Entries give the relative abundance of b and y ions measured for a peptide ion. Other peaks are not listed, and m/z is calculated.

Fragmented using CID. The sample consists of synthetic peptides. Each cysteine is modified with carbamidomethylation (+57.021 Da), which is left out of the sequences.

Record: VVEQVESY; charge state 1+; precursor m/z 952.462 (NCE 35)
	328.19 <10> (b3)
	398.16 <2> (y3)
	456.25 <38> (b4)
	497.22 <3> (y4)
	555.31 <93> (b5)
	625.28 <22> (y5)
	684.36 <100> (b6)
	754.33 <29> (y6)
	771.39 <87> (b7)
	853.39 <1> (y7)

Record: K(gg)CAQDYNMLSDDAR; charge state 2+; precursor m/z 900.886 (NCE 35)
	361.18 <23> (y3)
	403.18 <23> (b2)
	404.19 <3> (y7^2+)
	474.21 <20> (b3)
	476.21 <19> (y4)
	563.24 <100> (y5)
	602.27 <21> (b4)
	619.77 <1> (b9^2+)
	664.28 <2> (y11^2+)
	676.33 <73> (y6)
	699.80 <7> (y12^2+)
	717.30 <48> (b5)
	720.80 <1> (b11^2+)
	778.31 <2> (b12^2+)
	779.82 <3> (y13^2+)
	807.37 <51> (y7)
	880.36 <33> (b6)
	921.41 <67> (y8)
	994.40 <21> (b7)
	1084.47 <86> (y9)
	1125.45 <40> (b8)
	1199.50 <79> (y10)
	1238.53 <58> (b9)
	1325.56 <14> (b10)
	1327.56 <42> (y11)
	1398.60 <81> (y12)
	1440.59 <14> (b11)
	1555.62 <44> (b12)
	1558.63 <11> (y13)
	1626.65 <10> (b13)

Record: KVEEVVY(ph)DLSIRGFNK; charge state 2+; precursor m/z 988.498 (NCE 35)
	357.21 <7> (b3)
	408.22 <3> (y3)
	465.25 <5> (y4)
	467.78 <6> (y8^2+)
	486.26 <6> (b4)
	521.73 <1> (b8^2+)
	525.29 <2> (y9^2+)
	578.27 <1> (b9^2+)
	585.32 <19> (b5)
	621.35 <18> (y5)
	621.79 <7> (b10^2+)
	646.81 <6> (y10^2+)
	678.33 <4> (b11^2+)
	684.39 <20> (b6)
	696.34 <4> (y11^2+)
	734.43 <18> (y6)
	745.87 <9> (y12^2+)
	756.38 <9> (b12^2+)
	784.89 <11> (b13^2+)
	810.40 <5> (y13^2+)
	821.46 <32> (y7)
	858.42 <19> (b14^2+)
	874.92 <33> (y14^2+)
	915.45 <33> (b15^2+)
	924.45 <100> (y15^2+)
	927.42 <22> (b7)
	934.55 <73> (y8)
	1042.45 <46> (b8)
	1049.57 <11> (y9)
	1155.53 <23> (b9)
	1242.57 <8> (b10)
	1292.60 <23> (y10)
	1355.65 <12> (b11)
	1391.67 <25> (y11)
	1490.74 <11> (y12)
	1511.75 <16> (b12)
	1568.77 <3> (b13)
	1619.78 <7> (y13)
	1715.84 <4> (b14)
	1829.88 <5> (b15)
	1847.89 <1> (y15)

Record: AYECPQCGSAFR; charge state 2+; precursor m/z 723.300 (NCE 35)
	235.11 <7> (b2)
	322.19 <5> (y2)
	364.15 <7> (b3)
	393.22 <8> (y3)
	461.71 <17> (y8^2+)
	480.26 <4> (y4)
	524.18 <17> (b4)
	537.28 <15> (y5)
	541.73 <40> (y9^2+)
	606.25 <21> (y10^2+)
	687.78 <6> (y11^2+)
	697.31 <15> (y6)
	749.29 <5> (b6)
	825.37 <3> (y7)
	909.32 <6> (b7)
	922.42 <100> (y8)
	966.34 <9> (b8)
	1053.38 <7> (b9)
	1082.45 <36> (y9)
	1124.41 <4> (b10)
	1211.49 <8> (y10)
	1271.48 <5> (b11)